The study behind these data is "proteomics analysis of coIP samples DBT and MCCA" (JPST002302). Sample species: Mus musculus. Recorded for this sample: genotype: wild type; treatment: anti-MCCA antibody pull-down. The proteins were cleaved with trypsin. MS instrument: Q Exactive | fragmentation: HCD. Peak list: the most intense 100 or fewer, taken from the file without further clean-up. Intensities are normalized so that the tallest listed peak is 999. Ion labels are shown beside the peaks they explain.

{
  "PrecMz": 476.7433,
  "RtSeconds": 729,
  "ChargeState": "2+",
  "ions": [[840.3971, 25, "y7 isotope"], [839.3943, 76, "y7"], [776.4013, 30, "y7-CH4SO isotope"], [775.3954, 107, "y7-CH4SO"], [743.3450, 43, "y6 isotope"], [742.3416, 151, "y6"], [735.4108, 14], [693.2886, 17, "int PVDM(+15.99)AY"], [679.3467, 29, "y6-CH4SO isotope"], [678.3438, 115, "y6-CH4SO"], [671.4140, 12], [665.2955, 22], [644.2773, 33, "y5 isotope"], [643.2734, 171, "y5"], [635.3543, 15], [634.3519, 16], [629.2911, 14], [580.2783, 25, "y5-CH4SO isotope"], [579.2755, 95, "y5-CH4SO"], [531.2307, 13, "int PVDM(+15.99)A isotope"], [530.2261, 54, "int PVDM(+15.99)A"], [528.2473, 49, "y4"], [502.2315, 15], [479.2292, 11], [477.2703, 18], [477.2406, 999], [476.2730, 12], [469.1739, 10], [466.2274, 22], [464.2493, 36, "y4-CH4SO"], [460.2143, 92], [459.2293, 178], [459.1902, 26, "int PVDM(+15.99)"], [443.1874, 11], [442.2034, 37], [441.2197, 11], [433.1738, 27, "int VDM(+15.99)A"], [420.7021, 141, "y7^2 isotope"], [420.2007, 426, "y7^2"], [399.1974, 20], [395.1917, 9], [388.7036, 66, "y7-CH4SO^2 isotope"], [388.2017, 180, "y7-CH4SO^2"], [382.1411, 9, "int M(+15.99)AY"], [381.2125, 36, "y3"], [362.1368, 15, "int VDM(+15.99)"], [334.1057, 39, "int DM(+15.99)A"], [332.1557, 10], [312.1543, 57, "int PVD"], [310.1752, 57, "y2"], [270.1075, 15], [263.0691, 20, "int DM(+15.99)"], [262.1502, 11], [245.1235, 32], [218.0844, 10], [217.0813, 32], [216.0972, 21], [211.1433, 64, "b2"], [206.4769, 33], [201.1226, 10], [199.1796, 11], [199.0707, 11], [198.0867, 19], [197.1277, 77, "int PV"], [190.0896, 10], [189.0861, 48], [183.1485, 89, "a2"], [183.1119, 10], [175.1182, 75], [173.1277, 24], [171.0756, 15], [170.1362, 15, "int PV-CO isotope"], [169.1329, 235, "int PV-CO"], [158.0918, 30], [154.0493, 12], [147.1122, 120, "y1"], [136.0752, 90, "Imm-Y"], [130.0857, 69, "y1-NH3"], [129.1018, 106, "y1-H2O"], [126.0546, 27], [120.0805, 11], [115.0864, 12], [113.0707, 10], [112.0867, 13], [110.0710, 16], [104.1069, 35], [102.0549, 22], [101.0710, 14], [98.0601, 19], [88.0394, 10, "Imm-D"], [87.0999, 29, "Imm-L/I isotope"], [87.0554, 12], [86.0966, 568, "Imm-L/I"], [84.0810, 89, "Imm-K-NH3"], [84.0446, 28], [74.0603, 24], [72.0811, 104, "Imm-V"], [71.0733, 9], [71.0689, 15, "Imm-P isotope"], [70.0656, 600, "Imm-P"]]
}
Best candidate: LPVDM(+15.99)AYK
Confidence: very high
Lower-ranked matches: -
Chemical formula: C43H69N9O13S; Intensity explained: 67%